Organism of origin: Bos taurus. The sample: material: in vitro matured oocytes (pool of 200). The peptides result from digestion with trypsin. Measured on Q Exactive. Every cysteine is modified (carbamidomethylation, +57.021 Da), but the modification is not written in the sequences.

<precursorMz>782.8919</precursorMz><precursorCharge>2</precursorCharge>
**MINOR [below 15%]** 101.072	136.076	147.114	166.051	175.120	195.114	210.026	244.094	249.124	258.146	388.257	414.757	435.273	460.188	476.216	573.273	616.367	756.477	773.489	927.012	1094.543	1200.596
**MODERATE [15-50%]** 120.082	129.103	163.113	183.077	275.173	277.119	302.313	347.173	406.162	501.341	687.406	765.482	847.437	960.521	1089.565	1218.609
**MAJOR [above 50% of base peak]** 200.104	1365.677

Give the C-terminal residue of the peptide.
Lysine, written K.

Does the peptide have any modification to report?
No reportable modification.

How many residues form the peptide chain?
Length: 13 residues.

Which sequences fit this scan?
1. AQFEELCADLLQK: 99%

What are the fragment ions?
- y1+, 147.11
- y2+, 275.17
- y3+, 388.26
- y4+, 501.34
- y5+, 616.37
- y6+, 687.41
- y7+, 847.44
- y8+, 960.52
- y9+, 1089.57
- y10+, 1218.61
- y11+, 1365.68
- b2+, 200.10
- b3+, 347.17
- b4+, 476.22
- y1-H2O+, 129.10
- y2-NH3+, 258.15
- y10-H2O+, 1200.60
- b2-NH3+, 183.08
- int FE-CO, 249.12
- int FE, 277.12
- int FEE, 406.16
- int LCAD, 460.19
- imm Q, 101.07
- imm F, 120.08